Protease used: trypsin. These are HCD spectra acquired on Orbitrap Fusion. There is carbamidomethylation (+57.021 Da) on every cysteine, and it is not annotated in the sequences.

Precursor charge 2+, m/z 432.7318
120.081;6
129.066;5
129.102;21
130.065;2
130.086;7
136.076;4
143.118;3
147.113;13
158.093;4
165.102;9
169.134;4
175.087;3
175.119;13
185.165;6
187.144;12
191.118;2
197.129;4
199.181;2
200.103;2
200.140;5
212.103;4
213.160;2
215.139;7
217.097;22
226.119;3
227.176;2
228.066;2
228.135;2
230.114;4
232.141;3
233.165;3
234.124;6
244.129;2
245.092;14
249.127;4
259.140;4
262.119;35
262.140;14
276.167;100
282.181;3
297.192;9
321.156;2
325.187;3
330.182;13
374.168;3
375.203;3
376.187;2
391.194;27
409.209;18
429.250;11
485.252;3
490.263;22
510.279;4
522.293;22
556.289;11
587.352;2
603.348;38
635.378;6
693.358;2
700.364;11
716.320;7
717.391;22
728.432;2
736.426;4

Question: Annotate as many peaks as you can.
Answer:
- imm. F, 120.081
- y1-NH3, 158.093
- y1, 175.119
- int LV-CO, 185.165
- int NL-CO, 200.140
- int LV, 213.160
- int NL, 228.135
- a2, 234.124
- b2-NH3, 245.092
- y2-NH3, 259.140
- b2, 262.119
- y2, 276.167
- y3-NH3, 374.168
- b3, 375.203
- y3, 391.194
- y4, 490.263
- y5, 603.348
- y6-NH3, 700.364
- y6, 717.391

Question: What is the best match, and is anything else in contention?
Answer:
  FNLVDTR (near certain, 99%)

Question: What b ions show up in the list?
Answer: b2 and b3.